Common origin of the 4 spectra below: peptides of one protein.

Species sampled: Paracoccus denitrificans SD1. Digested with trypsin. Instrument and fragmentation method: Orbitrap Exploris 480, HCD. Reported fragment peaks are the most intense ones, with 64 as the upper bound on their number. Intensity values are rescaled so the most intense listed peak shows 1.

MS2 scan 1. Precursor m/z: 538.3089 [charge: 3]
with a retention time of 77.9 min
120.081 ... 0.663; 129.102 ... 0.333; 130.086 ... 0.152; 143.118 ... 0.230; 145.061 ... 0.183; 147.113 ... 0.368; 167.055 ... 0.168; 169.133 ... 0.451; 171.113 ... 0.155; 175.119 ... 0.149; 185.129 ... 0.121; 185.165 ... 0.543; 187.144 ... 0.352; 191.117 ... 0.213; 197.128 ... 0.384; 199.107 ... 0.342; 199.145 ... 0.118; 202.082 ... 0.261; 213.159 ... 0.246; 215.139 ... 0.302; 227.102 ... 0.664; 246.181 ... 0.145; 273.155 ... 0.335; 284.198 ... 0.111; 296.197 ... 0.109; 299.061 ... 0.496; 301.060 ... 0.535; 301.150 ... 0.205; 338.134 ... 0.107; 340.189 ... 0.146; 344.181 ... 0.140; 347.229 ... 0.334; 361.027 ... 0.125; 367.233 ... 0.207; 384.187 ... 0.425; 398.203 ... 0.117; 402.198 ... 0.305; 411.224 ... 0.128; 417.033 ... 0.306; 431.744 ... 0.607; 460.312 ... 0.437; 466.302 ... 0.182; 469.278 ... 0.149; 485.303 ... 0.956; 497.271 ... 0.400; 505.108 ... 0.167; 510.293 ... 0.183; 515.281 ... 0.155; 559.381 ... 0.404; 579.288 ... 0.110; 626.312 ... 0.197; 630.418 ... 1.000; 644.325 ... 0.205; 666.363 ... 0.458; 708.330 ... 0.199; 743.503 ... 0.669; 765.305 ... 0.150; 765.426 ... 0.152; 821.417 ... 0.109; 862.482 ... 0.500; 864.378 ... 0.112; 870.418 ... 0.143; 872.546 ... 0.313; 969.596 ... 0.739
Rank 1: SGGVTIEPEIAVITVK, 0.99
Peak assignments:
630.418,y6
485.303,y9 2+
969.596,y9
743.503,y7
227.102,internal EP
185.165,internal VI-CO
460.312,y4
384.187,b5-H2O
559.381,y5
497.271,b6-H2O
197.128,internal TI-H2O
147.113,y1
187.144,internal TI-CO
199.107,internal EP-CO
273.155,a4
347.229,y3
129.102,y1-H2O
872.546,y8
402.198,b5
215.139,internal TI
202.082,b3
213.159,internal VI
143.118,internal AV-CO
644.325,b7
301.150,b4
626.312,b7-H2O
145.061,b2
510.293,internal PEIAV
171.113,internal AV
515.281,b6
130.086,y1-NH3
340.189,internal IEP
246.181,y2
870.418,b9
344.181,internal TIE
411.224,internal PEIA
185.129,internal IA
284.198,internal IAV

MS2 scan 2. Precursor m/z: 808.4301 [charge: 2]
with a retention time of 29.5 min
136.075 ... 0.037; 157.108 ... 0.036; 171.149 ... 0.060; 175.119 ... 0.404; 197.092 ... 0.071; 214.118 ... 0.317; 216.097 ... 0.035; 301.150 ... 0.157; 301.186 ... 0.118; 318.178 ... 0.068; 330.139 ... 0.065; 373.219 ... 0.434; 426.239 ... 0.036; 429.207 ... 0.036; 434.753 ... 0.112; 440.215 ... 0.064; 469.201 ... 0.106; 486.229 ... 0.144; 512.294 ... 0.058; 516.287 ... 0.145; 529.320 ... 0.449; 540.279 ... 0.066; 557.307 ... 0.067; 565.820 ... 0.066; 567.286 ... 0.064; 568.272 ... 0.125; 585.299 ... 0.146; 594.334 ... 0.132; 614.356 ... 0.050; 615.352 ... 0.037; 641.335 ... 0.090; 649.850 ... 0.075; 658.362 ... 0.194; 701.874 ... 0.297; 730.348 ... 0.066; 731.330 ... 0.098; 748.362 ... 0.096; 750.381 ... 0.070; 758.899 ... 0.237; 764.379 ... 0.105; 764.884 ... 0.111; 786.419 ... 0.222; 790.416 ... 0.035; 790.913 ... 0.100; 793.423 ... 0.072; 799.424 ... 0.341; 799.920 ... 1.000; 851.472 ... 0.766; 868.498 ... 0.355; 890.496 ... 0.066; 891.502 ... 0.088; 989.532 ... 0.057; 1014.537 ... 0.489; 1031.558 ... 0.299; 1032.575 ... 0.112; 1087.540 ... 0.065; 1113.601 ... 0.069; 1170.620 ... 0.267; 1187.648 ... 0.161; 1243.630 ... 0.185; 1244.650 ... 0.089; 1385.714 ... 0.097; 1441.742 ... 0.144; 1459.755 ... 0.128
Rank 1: VNSQGVYPIERPTR, 0.99
Peak assignments:
799.920,prec-NH3 2+
851.472,y7-NH3
1014.537,y8-NH3
529.320,y4
373.219,y3
175.119,y1
868.498,y7
799.424,prec-H2O 2+
214.118,b2
1031.558,y8
701.874,y12 2+
1170.620,y10-NH3
758.899,y13 2+
658.362,y5
1243.630,b11
1187.648,y10
301.150,b3
585.299,b6
516.287,y8 2+
1441.742,b13
486.229,b5
594.334,y10 2+
568.272,b6-NH3
434.753,y7 2+
469.201,b5-NH3
731.330,b7-NH3
1385.714,y12-NH3
748.362,b7
641.335,y5-NH3
649.850,y11-NH3 2+
197.092,b2-NH3
750.381,y13-NH3 2+
1113.601,y9-NH3
557.307,y9-NH3 2+
730.348,b7-H2O
565.820,y9 2+
1087.540,b10
330.139,internal NSQ
567.286,b6-H2O
512.294,y4-NH3
136.075,immonium Y
426.239,y7-NH3 2+
429.207,b4
157.108,y1-H2O
216.097,internal SQ

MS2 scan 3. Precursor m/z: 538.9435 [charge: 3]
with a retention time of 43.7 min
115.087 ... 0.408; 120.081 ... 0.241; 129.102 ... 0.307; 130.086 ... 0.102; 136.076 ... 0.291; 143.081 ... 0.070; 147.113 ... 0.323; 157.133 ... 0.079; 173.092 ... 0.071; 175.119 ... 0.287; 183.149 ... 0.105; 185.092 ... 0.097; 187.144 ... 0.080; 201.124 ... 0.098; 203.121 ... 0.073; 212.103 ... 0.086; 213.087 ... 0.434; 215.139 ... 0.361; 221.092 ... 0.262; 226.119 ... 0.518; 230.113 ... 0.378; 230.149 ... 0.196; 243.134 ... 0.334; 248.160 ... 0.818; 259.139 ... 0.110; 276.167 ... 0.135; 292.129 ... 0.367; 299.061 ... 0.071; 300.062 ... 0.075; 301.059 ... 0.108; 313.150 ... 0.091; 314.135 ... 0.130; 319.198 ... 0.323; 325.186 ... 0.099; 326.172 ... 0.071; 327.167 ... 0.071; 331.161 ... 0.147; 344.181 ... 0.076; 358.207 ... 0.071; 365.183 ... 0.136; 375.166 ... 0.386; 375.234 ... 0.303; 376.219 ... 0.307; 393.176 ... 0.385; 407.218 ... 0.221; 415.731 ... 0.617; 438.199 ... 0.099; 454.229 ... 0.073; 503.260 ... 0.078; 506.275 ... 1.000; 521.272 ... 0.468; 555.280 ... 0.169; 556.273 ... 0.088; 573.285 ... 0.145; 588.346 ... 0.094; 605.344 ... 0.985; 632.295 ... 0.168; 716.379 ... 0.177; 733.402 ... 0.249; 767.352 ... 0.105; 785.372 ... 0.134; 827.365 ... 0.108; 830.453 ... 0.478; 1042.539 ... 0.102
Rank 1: LETQTPDPQVMVTR, 0.99
Peak assignments:
506.275,y4
605.344,y5
415.731,y7 2+
226.119,internal PQ
830.453,y7
213.087,internal PD
230.113,internal TQ
215.139,a2
243.134,b2
375.234,y3
175.119,y1
733.402,y6
407.218,y7-NH3 2+
716.379,y6-NH3
555.280,b5-H2O
331.161,internal TQT
573.285,b5
276.167,y2
785.372,b7
314.135,internal TPD
259.139,y2-NH3
767.352,b7-H2O
1042.539,y9
325.186,internal PQV
438.199,internal PDPQ
201.124,internal VT
185.092,internal PD-CO
313.150,internal TQT-H2O
212.103,internal TQ-H2O
344.181,b3
454.229,b4-H2O
358.207,y3-NH3
326.172,b3-H2O
327.167,internal QTP

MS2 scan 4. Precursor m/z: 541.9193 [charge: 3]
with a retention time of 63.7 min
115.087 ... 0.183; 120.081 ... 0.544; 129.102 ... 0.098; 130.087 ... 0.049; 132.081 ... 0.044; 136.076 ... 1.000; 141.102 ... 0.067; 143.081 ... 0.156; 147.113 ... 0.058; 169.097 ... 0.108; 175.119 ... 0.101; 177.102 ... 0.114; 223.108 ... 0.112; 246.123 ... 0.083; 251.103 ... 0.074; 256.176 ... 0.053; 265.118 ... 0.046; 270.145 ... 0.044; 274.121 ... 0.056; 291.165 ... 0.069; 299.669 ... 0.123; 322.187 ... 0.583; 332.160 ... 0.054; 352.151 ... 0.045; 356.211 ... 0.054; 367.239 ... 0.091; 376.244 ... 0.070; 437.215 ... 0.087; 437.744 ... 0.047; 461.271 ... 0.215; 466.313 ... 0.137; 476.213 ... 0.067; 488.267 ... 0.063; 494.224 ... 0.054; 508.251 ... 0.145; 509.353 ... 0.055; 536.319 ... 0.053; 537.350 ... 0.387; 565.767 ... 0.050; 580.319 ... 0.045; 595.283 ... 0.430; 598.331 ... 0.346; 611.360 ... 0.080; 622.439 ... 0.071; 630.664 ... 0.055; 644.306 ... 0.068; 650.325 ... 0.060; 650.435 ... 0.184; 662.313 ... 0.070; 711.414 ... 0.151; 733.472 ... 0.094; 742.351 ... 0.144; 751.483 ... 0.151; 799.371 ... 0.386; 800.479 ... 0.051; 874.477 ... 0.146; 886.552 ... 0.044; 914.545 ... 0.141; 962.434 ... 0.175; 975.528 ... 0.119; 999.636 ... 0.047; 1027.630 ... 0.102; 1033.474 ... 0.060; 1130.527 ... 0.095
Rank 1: AASYTPAYGFSADFR, 0.99
Peak assignments:
136.076,immonium Y
322.187,y2
120.081,immonium F
595.283,y5
799.371,y7
115.087,a2
962.434,y8
143.081,b2
508.251,y4
742.351,y6
223.108,internal SY-CO
169.097,internal PA
175.119,y1
1130.527,y10
437.215,y3
251.103,internal SY
662.313,b7
644.306,b7-H2O
141.102,internal PA-CO
476.213,b5-H2O
1033.474,y9
494.224,b5
332.160,internal PAY
565.767,y10 2+
265.118,internal YT
352.151,internal SYT
270.145,internal TPA
Likely co-fragmented peptide: RVPIALTYIHGIGSK (3+, m/z 542.32): y1 147.113, b2 256.176, y3 291.165, y5 461.271, b4 466.313, b5 537.350, y6 598.331, b6 650.435, y7 711.414, b7 751.483, y8 874.477, b8 914.545, y9 975.528, b9 1027.630

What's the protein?
Polysaccharide export protein (Pden_1559, A1B2B5).

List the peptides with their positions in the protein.
AASYTPAYGFSADFR (75-89), LETQTPDPQVMVTR (165-178), VNSQGVYPIERPTR (192-205), SGGVTIEPEIAVITVK (214-229).

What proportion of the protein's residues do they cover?
The coverage comes to 59 of 392 residues, or 15%.